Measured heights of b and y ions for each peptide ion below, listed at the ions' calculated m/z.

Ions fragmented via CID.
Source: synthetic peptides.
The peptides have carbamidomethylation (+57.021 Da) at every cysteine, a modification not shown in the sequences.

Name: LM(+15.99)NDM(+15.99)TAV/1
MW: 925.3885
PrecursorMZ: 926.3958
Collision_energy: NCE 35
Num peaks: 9
375.170 30 b3
437.206 70 y4
490.197 110 b4
552.233 50 y5
637.232 200 b5
666.276 170 y6
738.280 300 b6
809.317 999 b7
813.312 20 y7

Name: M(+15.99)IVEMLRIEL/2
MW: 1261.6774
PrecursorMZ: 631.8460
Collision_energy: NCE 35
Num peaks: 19
261.145 150 y2
360.195 190 b3
374.229 70 y3
445.235 90 b7^2
452.252 10 y7^2
489.238 80 b4
501.777 190 b8^2
530.330 260 y4
558.328 50 y9^2
566.299 999 b9^2
620.278 70 b5
643.414 120 y5
733.362 120 b6
774.454 120 y6
889.463 180 b7
903.497 320 y7
1002.547 490 b8
1115.649 20 y9
1131.590 50 b9

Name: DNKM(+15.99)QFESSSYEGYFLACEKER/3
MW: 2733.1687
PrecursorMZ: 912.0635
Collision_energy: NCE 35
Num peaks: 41
304.162 23 y2
358.172 46 b3
396.687 46 y6^2
432.257 116 y3
453.229 46 y7^2
505.208 70 b4
526.763 93 y8^2
561.299 70 y4
585.740 46 b10^2
608.295 46 y9^2
633.266 46 b5
636.806 232 y10^2
667.272 23 b11^2
701.327 163 y11^2
721.330 302 y5
731.793 46 b12^2
760.304 46 b13^2
780.334 93 b6
782.859 93 y12^2
792.367 604 y6
826.375 139 y13^2
841.836 93 b14^2
869.891 163 y14^2
905.451 163 y7
971.912 46 b16^2
977.928 581 y16^2
996.409 70 b8
1007.430 46 b17^2
1051.462 674 y17^2
1052.519 558 y8
1083.441 23 b9
1115.491 581 y18^2
1151.967 139 b19^2
1170.473 46 b10
1189.009 999 y19^2
1215.583 70 y9
1253.057 23 y20^2
1272.604 302 y10
1280.536 93 b21^2
1401.647 93 y11
1462.579 46 b12

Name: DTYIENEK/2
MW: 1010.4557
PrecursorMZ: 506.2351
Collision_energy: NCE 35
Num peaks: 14
217.082 290 b2
276.155 30 y2
316.666 20 y5^2
380.145 200 b3
390.198 140 y3
398.198 360 y6^2
448.722 30 y7^2
493.229 270 b4
519.241 579 y4
622.272 90 b5
632.325 749 y5
736.315 20 b6
795.388 999 y6
865.357 20 b7